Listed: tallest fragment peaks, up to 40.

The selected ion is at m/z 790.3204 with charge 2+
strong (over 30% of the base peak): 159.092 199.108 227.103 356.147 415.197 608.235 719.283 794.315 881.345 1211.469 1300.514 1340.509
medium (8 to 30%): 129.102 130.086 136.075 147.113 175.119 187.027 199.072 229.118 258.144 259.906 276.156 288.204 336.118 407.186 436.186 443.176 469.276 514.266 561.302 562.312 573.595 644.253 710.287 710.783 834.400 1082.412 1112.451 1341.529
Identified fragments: 147.113 (y1) | 276.156 (y2) | 436.186 (y3) | 608.235 (y5) | 794.315 (y6) | 881.345 (y7) | 1082.412 (y9) | 1211.469 (y10) | 1340.509 (y11) | 719.283 (y12++) | 129.102 (y1-H2O) | 130.086 (y1-NH3) | 258.144 (y2-H2O) | 199.108 (int PE-CO) | 227.103 (int PE) | 356.147 (int PEE) | 443.176 (int PEES) | 644.253 (int PEESNS) | 159.092 (W immonium)
Sequences that fit:
* AAPEESNSWGDC[Carbamidomethyl]EK	confident, 99%
Theoretical neutral mass: 1578.6257 Da | Mass error: +0.4 ppm | Share of listed intensity explained: 63% | Backbone bonds with an ion: 10 of 13 | Specificity: one end was not made by the enzyme

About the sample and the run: Proteolysis: trypsin. Ion dissociation was performed by HCD.